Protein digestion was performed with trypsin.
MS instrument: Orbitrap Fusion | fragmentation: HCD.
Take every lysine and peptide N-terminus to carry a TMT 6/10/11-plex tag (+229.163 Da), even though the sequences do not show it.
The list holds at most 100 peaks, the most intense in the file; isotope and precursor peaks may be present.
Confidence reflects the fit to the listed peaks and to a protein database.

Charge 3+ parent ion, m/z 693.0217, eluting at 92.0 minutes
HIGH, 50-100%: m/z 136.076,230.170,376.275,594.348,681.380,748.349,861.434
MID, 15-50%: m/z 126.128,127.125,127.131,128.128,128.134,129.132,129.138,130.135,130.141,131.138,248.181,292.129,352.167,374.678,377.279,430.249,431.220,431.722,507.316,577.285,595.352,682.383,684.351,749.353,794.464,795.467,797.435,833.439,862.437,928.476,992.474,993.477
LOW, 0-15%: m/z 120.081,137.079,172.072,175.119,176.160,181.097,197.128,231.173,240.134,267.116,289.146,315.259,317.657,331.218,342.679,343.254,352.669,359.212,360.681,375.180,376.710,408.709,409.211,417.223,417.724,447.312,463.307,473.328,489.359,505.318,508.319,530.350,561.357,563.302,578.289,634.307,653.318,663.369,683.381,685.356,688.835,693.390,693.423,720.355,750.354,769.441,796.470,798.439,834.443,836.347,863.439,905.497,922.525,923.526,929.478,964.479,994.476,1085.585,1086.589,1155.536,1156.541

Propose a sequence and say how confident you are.
EAM[Oxidation]GNIMYQLSSMK
Conf.: 0.99
Lower-ranked matches: nothing close

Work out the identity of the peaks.
126.128: tag reporter
127.125: tag reporter
127.131: tag reporter
128.128: tag reporter
128.134: tag reporter
129.132: tag reporter
129.138: tag reporter
130.135: tag reporter
130.141: tag reporter
131.138: tag reporter
136.076: imm(Y)
137.079: imm(Y) isotope
172.072: internal GN
230.170: intact tag
231.173: intact tag isotope
292.129: internal YQ
331.218: a1
359.212: b1
376.275: y1
377.279: y1 isotope
430.249: b2
507.316: y2
508.319: y2 isotope
577.285: b3
578.289: b3 isotope
594.348: y3
595.352: y3 isotope
634.307: b4
663.369: y4-H2O
681.380: y4
682.383: y4 isotope
683.381: y4 2nd isotope
684.351: b5-CH4SO
685.356: b5-CH4SO isotope
720.355: a5
748.349: b5
749.353: b5 isotope
750.354: b5 2nd isotope
794.464: y5
795.467: y5 isotope
796.470: y5 2nd isotope
797.435: b6-CH4SO
798.439: b6-CH4SO isotope
833.439: a6
834.443: a6 isotope
861.434: b6
862.437: b6 isotope
863.439: b6 2nd isotope
905.497: y6-NH3
922.525: y6
923.526: y6 isotope
928.476: b7-CH4SO
929.478: b7-CH4SO isotope
964.479: a7
992.474: b7
993.477: b7 isotope
994.476: b7 2nd isotope
1085.585: y7
1086.589: y7 isotope
1155.536: b8
1156.541: b8 isotope

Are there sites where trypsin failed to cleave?
Zero missed sites.

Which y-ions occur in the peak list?
y1, y2, y3, y4, y5, y6 and y7.

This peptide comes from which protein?
V-type proton ATPase catalytic subunit A isoform 2 (Vha68-2, Q27331), residues 569 to 582.